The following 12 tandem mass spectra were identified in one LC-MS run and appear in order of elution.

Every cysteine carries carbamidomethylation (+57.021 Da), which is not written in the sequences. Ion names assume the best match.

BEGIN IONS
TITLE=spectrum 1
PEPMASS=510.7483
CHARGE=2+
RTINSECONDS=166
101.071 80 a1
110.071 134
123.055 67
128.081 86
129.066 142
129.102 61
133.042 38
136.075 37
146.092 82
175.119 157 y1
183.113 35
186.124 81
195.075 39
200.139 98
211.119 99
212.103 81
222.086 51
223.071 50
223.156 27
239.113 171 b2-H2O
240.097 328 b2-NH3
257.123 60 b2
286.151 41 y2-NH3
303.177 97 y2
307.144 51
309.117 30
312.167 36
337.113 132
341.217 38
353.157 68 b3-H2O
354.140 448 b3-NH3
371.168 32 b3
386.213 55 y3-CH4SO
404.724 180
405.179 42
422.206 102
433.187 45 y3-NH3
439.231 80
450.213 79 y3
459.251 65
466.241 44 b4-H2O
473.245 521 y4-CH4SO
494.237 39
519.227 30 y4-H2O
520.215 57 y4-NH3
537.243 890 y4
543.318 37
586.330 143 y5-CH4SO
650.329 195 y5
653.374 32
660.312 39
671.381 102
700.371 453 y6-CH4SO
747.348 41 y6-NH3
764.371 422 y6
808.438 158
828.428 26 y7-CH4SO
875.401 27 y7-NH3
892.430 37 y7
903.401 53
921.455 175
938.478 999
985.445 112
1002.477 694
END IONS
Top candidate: QQNISM(ox)QR (99%)

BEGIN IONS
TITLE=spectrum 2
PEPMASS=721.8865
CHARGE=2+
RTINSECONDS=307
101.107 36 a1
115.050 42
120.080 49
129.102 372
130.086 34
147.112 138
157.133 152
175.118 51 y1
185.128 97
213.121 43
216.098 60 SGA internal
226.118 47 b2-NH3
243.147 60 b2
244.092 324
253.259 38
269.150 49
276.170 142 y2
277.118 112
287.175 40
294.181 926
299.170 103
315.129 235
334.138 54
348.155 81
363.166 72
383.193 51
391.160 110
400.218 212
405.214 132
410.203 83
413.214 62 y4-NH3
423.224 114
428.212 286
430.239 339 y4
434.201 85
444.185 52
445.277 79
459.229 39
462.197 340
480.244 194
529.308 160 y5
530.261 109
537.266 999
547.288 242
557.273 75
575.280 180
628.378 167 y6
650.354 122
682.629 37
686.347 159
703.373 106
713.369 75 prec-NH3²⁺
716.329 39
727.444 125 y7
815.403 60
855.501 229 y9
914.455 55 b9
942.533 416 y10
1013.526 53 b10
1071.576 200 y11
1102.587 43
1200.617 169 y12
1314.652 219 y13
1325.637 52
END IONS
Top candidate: KNEESGAVVVPGTR (99%)

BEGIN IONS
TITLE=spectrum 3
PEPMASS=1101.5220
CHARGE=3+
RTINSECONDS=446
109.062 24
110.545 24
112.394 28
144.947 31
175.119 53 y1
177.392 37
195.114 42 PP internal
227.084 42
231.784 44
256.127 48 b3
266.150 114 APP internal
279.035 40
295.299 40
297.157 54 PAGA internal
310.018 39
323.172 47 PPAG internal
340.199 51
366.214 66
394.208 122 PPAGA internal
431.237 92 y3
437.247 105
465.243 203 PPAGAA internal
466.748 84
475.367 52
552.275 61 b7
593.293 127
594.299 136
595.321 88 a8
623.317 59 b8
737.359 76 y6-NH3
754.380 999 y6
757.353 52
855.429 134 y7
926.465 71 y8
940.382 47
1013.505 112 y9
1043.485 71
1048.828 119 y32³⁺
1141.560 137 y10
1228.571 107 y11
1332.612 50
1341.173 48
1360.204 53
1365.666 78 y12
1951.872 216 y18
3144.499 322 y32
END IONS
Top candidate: SAPPAGAAPSTLSAATPGTSEDHSQSATPPEQQR (90%)

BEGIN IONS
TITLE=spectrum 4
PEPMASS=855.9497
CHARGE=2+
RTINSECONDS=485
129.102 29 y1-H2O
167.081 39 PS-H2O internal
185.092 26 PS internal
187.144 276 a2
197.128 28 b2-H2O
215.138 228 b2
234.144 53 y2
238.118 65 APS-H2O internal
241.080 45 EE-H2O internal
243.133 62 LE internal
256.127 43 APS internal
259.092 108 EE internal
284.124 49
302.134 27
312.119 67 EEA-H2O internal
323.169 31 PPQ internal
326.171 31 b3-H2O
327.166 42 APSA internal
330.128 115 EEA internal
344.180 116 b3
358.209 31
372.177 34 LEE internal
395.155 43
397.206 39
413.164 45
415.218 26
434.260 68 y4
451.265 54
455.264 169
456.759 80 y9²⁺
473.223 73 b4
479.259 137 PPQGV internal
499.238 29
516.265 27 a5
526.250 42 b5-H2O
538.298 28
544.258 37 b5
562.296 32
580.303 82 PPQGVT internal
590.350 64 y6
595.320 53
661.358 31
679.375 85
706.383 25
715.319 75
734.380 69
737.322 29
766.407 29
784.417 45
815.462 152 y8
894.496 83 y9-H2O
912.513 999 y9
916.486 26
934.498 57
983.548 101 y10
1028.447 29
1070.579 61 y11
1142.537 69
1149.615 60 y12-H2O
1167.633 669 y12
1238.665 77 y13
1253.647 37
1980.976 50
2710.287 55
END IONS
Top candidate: TLEEAPSAPPQGVTVSK (99%)

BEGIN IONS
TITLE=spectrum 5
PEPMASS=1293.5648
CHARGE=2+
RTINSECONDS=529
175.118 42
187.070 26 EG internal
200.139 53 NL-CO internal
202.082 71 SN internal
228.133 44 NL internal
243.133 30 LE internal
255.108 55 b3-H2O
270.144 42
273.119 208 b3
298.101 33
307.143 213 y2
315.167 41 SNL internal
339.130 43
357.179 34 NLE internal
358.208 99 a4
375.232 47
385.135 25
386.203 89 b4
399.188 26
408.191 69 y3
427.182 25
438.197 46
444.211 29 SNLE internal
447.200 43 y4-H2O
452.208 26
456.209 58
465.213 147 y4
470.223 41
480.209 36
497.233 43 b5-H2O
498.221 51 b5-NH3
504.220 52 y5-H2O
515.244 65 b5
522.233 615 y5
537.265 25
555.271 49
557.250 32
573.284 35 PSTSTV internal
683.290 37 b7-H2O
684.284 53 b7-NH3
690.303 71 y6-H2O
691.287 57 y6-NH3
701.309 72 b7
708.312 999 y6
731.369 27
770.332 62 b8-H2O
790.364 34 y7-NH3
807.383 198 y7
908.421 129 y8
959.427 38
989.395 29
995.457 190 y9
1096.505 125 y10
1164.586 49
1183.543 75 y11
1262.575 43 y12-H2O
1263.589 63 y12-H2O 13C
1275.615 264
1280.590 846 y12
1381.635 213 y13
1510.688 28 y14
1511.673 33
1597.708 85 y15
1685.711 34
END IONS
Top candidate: ASNLEGESNSSETPSTSTVWGGTCK (99%)

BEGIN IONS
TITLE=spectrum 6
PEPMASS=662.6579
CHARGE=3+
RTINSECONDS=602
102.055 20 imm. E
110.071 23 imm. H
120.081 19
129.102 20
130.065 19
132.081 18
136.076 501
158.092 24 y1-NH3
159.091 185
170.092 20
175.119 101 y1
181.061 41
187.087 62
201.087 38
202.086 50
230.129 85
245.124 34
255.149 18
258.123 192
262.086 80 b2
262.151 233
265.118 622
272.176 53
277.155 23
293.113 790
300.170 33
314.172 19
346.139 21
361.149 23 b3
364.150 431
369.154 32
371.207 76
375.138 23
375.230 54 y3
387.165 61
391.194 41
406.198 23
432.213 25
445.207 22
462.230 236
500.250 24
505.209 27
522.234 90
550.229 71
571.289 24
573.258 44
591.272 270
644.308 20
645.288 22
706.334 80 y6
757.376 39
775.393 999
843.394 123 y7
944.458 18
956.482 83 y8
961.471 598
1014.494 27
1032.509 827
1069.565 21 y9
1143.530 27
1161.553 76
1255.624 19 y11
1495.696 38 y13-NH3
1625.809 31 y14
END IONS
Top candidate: NM(ox)VLQEDAILHSEDSLR (85%) / something unlisted (15%)

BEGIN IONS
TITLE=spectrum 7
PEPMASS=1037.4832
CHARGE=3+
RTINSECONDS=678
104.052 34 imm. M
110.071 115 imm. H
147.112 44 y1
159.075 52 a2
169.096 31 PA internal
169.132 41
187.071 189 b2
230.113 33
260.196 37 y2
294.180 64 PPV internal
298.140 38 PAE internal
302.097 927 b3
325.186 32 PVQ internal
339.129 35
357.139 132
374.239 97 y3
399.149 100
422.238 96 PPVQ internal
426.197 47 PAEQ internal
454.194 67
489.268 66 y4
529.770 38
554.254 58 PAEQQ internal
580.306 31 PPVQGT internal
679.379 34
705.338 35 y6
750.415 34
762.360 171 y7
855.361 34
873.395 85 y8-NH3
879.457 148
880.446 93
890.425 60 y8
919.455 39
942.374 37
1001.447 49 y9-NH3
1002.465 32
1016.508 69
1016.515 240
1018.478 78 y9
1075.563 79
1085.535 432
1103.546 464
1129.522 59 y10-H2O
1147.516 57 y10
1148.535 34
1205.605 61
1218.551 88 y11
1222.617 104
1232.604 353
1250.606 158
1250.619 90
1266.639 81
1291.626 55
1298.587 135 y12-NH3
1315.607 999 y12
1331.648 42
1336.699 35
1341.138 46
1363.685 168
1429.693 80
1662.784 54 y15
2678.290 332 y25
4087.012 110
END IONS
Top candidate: ADDMPPVQGTVAEHSFLPAEQQGSEDNLK (99%)

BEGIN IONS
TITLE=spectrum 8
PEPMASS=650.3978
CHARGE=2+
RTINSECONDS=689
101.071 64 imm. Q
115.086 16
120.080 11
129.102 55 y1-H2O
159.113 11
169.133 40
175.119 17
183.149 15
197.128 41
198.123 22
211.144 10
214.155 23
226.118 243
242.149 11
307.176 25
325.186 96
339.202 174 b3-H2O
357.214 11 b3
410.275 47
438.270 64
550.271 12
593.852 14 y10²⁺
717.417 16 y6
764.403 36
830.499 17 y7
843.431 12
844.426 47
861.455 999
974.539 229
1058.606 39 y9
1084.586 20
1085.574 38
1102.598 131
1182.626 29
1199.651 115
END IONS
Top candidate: LKDILSQLEIK (90%)

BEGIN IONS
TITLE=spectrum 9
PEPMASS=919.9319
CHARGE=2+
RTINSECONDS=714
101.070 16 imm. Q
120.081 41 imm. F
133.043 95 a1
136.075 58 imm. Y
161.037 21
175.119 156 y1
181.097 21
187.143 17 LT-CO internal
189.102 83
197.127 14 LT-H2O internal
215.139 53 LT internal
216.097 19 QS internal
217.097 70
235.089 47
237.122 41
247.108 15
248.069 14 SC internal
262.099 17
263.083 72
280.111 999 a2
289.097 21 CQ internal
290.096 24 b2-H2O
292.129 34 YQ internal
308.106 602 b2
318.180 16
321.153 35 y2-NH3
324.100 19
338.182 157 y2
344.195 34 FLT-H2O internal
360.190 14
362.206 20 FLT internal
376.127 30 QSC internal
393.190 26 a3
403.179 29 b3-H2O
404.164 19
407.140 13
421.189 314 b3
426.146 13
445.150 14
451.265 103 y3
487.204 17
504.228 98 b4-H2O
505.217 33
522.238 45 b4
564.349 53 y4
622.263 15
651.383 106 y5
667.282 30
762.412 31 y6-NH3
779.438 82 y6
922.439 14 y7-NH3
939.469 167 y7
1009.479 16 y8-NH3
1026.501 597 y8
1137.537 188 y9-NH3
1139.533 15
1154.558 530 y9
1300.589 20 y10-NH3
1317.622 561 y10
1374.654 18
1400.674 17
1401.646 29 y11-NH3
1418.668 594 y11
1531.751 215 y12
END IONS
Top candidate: CFLTYQSCQSLIYR (99%)

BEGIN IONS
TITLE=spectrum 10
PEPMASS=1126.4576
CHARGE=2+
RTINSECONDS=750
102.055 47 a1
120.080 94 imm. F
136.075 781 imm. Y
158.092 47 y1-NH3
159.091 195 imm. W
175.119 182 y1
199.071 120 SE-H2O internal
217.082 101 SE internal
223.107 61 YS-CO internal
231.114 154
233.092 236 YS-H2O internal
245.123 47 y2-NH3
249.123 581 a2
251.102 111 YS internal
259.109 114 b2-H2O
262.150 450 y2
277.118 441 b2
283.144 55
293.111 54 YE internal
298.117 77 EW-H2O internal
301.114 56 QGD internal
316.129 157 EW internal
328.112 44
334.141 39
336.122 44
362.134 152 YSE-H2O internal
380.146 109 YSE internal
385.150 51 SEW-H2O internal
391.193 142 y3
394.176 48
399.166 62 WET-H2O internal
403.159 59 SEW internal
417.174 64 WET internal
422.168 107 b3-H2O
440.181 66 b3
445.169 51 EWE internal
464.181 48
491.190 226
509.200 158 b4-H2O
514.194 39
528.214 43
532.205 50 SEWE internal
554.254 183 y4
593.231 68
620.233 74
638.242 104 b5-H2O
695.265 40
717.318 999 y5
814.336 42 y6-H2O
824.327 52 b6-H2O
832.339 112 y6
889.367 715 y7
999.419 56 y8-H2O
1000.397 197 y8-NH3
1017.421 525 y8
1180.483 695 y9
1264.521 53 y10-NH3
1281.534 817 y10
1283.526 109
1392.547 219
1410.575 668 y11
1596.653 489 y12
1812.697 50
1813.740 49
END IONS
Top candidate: EFYSEWETYQGDYYESR (99%)

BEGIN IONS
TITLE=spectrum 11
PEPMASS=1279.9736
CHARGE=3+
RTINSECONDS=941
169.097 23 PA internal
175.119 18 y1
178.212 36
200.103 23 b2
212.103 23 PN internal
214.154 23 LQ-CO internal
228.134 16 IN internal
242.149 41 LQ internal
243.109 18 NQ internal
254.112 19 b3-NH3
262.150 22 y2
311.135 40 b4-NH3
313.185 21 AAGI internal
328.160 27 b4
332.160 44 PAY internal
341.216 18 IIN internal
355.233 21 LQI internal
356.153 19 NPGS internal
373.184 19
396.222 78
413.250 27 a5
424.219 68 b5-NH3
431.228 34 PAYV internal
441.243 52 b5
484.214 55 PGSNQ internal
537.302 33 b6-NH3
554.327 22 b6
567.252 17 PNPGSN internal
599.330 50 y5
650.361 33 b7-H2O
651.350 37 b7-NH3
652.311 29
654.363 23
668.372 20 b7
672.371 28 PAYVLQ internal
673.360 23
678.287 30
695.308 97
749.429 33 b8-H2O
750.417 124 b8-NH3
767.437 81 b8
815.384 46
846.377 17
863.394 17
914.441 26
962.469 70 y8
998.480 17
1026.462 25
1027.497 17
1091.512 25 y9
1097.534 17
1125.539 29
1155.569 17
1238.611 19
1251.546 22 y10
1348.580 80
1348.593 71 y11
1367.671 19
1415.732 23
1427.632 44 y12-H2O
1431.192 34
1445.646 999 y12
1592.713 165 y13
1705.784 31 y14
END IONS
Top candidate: QAAGIINVPNPGSNQPAYVLQIFPPCEFSESHLSR (90%)

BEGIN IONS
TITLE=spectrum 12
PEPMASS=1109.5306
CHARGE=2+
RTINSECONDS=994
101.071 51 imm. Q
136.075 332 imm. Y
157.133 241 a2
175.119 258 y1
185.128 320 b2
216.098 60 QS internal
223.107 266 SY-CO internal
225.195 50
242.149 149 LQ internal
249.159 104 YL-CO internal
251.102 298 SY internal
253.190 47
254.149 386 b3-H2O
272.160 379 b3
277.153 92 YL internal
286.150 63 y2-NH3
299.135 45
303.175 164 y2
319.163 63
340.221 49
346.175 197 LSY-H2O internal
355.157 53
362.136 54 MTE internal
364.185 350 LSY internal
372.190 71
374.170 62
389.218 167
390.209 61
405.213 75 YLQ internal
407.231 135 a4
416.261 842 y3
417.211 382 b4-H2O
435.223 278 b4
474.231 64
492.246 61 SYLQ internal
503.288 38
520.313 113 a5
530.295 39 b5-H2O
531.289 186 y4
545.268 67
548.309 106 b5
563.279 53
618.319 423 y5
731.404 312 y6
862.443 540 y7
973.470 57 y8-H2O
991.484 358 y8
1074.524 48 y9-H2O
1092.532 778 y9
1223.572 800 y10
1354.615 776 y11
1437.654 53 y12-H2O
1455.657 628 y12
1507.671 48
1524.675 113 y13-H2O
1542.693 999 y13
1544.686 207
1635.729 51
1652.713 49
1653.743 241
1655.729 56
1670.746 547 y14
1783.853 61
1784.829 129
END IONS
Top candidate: ALSYLQSTMMTEMLSDLQR (99%)

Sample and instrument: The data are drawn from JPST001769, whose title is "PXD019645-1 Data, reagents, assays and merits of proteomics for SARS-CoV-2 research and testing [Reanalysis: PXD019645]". Proteolysis was carried out with trypsin. For these measurements the instrument was Orbitrap Fusion Lumos.